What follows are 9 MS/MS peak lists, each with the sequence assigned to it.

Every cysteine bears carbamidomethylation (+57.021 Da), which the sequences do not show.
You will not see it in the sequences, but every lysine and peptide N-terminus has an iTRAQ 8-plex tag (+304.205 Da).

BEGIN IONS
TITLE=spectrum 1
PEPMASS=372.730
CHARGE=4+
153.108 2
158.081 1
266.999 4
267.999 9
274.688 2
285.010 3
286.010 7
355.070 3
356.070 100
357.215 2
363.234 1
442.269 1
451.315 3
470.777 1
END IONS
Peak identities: y(1) +K 451.315 | y(2)(2+) +P 274.688 | b(1) +H 442.269 | b(4)(2+) +TLG 357.215 | b(6)(2+) +IN 470.777
Peptide: HTLGINPK
Confidence: highly likely, 90%
Alternatives: none
Explained intensity: 7%
Bonds covered: 4 of 7
Stretches of unproven order: T2-G4, I5-N6

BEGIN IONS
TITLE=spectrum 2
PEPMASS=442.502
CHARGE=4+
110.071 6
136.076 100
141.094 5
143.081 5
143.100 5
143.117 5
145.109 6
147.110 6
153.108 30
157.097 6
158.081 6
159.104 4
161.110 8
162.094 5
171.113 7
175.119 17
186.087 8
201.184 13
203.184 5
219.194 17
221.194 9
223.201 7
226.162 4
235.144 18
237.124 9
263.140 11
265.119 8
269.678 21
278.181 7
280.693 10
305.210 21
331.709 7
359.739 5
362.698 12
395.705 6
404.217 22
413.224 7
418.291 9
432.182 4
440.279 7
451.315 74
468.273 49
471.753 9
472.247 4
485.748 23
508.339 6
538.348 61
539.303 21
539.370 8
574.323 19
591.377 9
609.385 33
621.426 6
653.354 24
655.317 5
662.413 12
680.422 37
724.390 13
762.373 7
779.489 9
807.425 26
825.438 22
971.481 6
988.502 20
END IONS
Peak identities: y(1) +K 451.315 | y(1)(2+) 226.162 | y(2) +S 538.348 | y(2)(2+) 269.678 | y(3) +A 609.385 | y(4) +A 680.422 | y(5) +V 779.489 | b(1) +Y 468.273 | b(3) +AN 653.354 | b(4) +A 724.390 | b(5) +T 825.438 | b(6) +Y 988.502 | y(3)-H2O 591.377 | y(4)-H2O 662.413 | y(4)-H2O(2+) 331.709 | b(5)-H2O 807.425 | b(6)-NH3 971.481 | a(1) 440.279 | internal AA 143.081 | internal VA-CO 143.117 | internal VA 171.113 | internal AN 186.087 | internal YV-CO 235.144 | internal TY-CO 237.124 | internal YV 263.140 | internal TY 265.119 | imm Y 136.076 | tag ion 305.210
Peptide: YANATYVAASK
Confidence: almost certain, 99%
Alternatives: none
Explained intensity: 64%
Bonds covered: 9 of 10
Stretches of unproven order: A2-N3

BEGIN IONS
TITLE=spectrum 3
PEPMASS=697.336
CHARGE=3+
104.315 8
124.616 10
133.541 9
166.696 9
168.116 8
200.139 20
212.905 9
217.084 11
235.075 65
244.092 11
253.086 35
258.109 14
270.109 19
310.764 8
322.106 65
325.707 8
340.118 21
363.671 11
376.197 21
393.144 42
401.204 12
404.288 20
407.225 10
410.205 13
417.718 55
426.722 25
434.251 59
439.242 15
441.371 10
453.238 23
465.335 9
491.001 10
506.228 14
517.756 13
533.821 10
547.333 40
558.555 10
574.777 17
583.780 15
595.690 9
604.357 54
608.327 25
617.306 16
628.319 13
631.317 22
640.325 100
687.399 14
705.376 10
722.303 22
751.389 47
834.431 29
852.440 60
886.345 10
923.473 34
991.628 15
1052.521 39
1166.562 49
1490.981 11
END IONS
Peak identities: y(2) +M(ox)S 253.086 | y(3) +S 340.118 | b(1) +E 434.251 | b(2) +L 547.333 | b(3) +G 604.357 | b(4) +M(ox) 751.389 | b(5) +T 852.440 | b(6) +A 923.473 | b(7) +E 1052.521 | b(8) +N 1166.562 | y(2)-H2O 235.075 | y(3)-H2O 322.106 | y(4)-H2O 393.144 | y(5)-H2O 506.228 | y(7)-H2O 722.303 | b(4)-CH4SO 687.399 | b(5)-H2O 834.431 | internal EN 244.092 | internal LASE 401.204
Peptide: ELGM(ox)TAENLASEIASM(ox)S
Confidence: almost certain, 99%
Alternatives: none
Explained intensity: 52%
Bonds covered: 10 of 16
Stretches of unproven order: L9-A14, M16-S17

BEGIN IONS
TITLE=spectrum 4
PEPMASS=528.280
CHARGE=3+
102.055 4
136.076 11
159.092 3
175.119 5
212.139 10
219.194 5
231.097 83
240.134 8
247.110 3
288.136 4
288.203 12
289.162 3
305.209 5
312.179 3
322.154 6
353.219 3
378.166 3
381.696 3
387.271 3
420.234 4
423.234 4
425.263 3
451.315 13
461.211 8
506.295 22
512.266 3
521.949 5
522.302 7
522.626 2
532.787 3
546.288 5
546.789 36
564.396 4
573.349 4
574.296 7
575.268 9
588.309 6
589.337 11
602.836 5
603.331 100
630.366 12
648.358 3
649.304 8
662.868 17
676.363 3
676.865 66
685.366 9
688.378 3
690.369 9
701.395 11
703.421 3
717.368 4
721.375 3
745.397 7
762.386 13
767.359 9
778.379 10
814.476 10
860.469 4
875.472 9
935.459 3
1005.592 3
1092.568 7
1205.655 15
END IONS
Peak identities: y(1) +R 175.119 | y(3) +FT 423.234 | y(4) +V 522.302 | y(5) +Y 685.366 | y(7) +SY 935.459 | b(1) +D 420.234 | b(4)-H2O 717.368 | imm E 102.055 | imm Y 136.076
Peptide: DVESYYVFTR
Confidence: highly likely, 90%
Alternatives: none
Explained intensity: 8%
Bonds covered: 6 of 9
Stretches of unproven order: V2-E3, S4-Y5, F8-T9

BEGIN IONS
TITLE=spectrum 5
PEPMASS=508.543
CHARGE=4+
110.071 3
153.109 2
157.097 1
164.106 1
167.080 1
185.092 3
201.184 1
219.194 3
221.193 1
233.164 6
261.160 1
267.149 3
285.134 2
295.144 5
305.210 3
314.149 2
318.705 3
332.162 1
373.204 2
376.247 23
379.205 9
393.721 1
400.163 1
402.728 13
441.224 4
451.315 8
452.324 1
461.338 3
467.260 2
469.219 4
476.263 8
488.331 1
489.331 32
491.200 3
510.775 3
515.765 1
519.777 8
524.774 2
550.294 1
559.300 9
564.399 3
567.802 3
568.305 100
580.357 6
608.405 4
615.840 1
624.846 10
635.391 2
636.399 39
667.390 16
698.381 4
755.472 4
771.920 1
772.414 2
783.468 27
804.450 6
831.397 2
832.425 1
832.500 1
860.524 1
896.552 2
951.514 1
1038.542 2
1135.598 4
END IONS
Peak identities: y(1) +K 451.315 | y(2) +E 580.357 | y(3) +S 667.390 | y(4) +H 804.450 | y(4)(2+) 402.728 | y(5) +F 951.514 | y(5)(2+) 476.263 | y(6) +S 1038.542 | y(6)(2+) 519.777 | y(7) +P 1135.598 | y(7)(2+) 568.305 | y(7)(3+) 379.205 | y(8)(2+) +I 624.846 | y(9)(2+) +F 698.381 | y(10)(2+) +F 771.920 | b(1) +A 376.247 | b(2) +L 489.331 | b(3) +F 636.399 | b(4) +F 783.468 | b(5) +I 896.552 | y(4)-H2O(2+) 393.721 | y(5)-H2O(2+) 467.260 | y(6)-H2O(2+) 510.775 | y(7)-H2O(2+) 559.300 | y(8)-H2O(2+) 615.840 | a(2) 461.338 | a(3) 608.405 | a(4) 755.472 | internal PS-CO 157.097 | internal PS-H2O 167.080 | internal PS 185.092 | internal LF-CO 233.164 | internal LF 261.160 | internal FF-CO 267.149 | internal FH 285.134 | internal FF 295.144 | internal PSF-H2O 314.149 | internal PSF 332.162 | internal PSFH 469.219 | imm H 110.071 | tag ion 305.210
Peptide: ALFFIPSFHSEK
Confidence: almost certain, 99%
Alternatives: none
Explained intensity: 90%
Bonds covered: 11 of 11
Stretches of unproven order: none

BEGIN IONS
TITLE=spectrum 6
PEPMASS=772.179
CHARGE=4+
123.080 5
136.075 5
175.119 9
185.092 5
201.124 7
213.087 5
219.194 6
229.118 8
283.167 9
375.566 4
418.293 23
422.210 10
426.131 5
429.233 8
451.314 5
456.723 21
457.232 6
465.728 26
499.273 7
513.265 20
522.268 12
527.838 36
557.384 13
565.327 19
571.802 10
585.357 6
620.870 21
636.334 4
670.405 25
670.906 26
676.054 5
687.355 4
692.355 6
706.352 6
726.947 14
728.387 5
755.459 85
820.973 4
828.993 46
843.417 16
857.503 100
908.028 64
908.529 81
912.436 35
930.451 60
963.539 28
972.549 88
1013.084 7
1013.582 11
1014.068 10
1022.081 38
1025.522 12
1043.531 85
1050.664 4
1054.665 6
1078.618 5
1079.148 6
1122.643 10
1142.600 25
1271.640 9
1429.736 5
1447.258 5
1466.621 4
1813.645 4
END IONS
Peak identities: y(1) +R 175.119 | y(4) +IIR 557.384 | y(9) 1054.665 | y(9)(2+) 527.838 | y(10)(2+) +D 585.357 | y(11)(2+) +A 620.870 | y(12)(2+) +V 670.405 | y(13)(2+) +L 726.947 | y(14)(2+) +G 755.459 | y(15)(2+) +F 828.993 | y(16)(2+) +G 857.503 | y(17)(2+) +T 908.028 | y(18)(2+) +E 972.549 | y(19)(2+) +V 1022.081 | y(20)(2+) +L 1078.618 | b(1) +I 418.293 | b(2) +M(ox) 565.327 | b(3) +Y 728.387 | b(4) +D 843.417 | b(5) +S 930.451 | b(6) +L 1043.531 | b(7) +V 1142.600 | b(8) +E 1271.640 | b(10) +TG 1429.736 | y(18)-H2O(2+) 963.539 | y(19)-H2O(2+) 1013.084 | y(19)-NH3(2+) 1013.582 | b(5)-H2O 912.436 | b(6)-H2O 1025.522 | internal SL 201.124 | internal VE 229.118 | internal M(ox)YD 426.131 | internal SLVE 429.233 | imm Y 136.075 | y(12)(2+) 13C 670.906 | y(17)(2+) 13C 908.529
Peptide: IM(ox)YDSLVETGFGLVADGLLVDIIRR
Confidence: almost certain, 99%
Alternatives: none
Explained intensity: 82%
Bonds covered: 18 of 24
Stretches of unproven order: G17-D21, I22-R24

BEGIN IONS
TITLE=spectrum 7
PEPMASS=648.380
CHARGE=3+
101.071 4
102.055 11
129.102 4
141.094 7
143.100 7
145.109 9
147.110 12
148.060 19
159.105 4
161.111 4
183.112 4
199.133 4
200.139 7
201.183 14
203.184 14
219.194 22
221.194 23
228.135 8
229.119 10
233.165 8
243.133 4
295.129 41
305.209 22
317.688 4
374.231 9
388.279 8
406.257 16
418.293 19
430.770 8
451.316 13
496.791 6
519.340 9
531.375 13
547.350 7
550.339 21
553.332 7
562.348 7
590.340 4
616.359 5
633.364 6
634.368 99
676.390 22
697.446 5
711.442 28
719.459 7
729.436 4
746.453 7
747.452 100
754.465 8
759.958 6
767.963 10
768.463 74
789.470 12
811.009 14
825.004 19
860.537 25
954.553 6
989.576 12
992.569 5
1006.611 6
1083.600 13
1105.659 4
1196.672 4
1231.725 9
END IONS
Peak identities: y(1) +E 148.060 | y(2) +F 295.129 | y(5) +KNL 954.553 | y(6) +E 1083.600 | y(7) +I 1196.672 | b(1) +T 406.257 | b(2) +L 519.340 | b(3) +D 634.368 | b(4) +L 747.452 | b(5) +I 860.537 | b(6) +E 989.576 | b(7)(2+) +K 711.442 | b(8)(2+) +N 768.463 | b(9)(2+) +L 825.004 | b(3)-H2O 616.359 | b(4)-H2O 729.436 | a(4) 719.459 | internal NL-CO 200.139 | internal NL 228.135 | internal LD 229.119 | internal IE 243.133 | internal KN 547.350 | internal EK 562.348 | internal EKN 676.390 | internal IEKN 789.470 | imm E 102.055 | tag ion 305.209
Peptide: TLDLIEKNLFE
Confidence: almost certain, 99%
Alternatives: none
Explained intensity: 64%
Bonds covered: 10 of 10
Stretches of unproven order: none

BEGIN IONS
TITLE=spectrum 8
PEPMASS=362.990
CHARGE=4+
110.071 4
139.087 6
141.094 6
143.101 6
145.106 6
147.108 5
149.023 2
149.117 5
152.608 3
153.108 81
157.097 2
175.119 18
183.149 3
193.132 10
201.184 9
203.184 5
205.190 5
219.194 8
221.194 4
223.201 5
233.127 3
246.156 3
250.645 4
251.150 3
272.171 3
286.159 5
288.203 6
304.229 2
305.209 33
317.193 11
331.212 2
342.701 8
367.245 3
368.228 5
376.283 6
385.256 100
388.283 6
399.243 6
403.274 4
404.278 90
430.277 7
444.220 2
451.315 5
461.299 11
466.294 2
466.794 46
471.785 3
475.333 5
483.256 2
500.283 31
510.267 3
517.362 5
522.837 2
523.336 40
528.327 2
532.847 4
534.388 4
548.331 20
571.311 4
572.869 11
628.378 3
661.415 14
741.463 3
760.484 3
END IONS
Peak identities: y(1) +R 175.119 | y(2) +I 288.203 | y(3) +P 385.256 | y(3)(2+) 193.132 | y(4) +D 500.283 | y(4)(2+) 250.645 | y(5)(2+) +K 466.794 | y(6)(2+) +L 523.336 | b(1) +V 404.278 | b(2) +L 517.362 | b(3)(2+) +K 475.333 | b(4)(2+) +D 532.847 | y(3)-H2O 367.245 | y(3)-NH3 368.228 | y(4)-NH3 483.256 | b(5)-NH3(2+) 572.869 | a(1) 376.283 | internal KD 548.331 | internal LKD 661.415
Peptide: VLKDPIR
Confidence: almost certain, 99%
Alternatives: none
Explained intensity: 58%
Bonds covered: 6 of 6
Stretches of unproven order: none

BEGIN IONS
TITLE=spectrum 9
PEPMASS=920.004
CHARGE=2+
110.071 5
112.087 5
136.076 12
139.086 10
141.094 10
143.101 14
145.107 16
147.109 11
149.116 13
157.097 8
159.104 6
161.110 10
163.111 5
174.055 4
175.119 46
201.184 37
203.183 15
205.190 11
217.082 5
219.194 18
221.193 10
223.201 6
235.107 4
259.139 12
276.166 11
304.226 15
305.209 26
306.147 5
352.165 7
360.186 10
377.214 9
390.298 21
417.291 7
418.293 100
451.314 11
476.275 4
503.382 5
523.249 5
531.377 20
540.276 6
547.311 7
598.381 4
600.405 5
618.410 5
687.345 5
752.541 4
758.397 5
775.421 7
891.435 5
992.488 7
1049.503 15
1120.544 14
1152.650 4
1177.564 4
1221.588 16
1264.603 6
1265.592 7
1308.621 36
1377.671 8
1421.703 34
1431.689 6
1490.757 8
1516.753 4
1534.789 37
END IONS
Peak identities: y(1) +R 175.119 | y(2) +T 276.166 | y(3) +T 377.214 | y(4) +Y 540.276 | y(5) +F 687.345 | y(7) +GF 891.435 | y(8) +T 992.488 | y(9) +G 1049.503 | y(10) +A 1120.544 | y(11) +T 1221.588 | y(12) +S 1308.621 | y(13) +I 1421.703 | b(1) +L 418.293 | b(2) +I 531.377 | b(3) +S 618.410 | b(9) 1152.650 | y(2)-NH3 259.139 | y(3)-NH3 360.186 | y(4)-NH3 523.249 | b(3)-H2O 600.405 | a(1) 390.298 | a(2) 503.382 | internal TGF 306.147 | internal GFF 352.165 | imm R-NH3 112.087 | imm Y 136.076
Peptide: LISTAGTGFFYTTR
Confidence: almost certain, 99%
Alternatives: none
Explained intensity: 52%
Bonds covered: 12 of 13
Stretches of unproven order: G8-F9

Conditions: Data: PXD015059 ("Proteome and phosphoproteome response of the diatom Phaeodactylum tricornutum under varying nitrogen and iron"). The sample was prepared from Phaeodactylum tricornutum. Proteins were digested with trypsin. Acquired on LTQ Orbitrap Velos.